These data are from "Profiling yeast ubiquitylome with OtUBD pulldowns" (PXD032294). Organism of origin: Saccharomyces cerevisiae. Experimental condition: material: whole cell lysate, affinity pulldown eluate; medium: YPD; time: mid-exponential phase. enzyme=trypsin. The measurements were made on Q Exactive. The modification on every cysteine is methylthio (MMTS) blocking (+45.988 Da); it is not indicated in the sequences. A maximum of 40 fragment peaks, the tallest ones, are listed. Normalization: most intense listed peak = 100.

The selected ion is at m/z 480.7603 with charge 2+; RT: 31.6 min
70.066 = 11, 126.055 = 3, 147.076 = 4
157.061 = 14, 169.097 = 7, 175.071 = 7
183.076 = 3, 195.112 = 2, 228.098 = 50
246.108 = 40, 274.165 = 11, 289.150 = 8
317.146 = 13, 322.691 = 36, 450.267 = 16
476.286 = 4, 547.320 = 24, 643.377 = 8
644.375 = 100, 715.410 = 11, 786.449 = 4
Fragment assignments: -
What it could be: unknown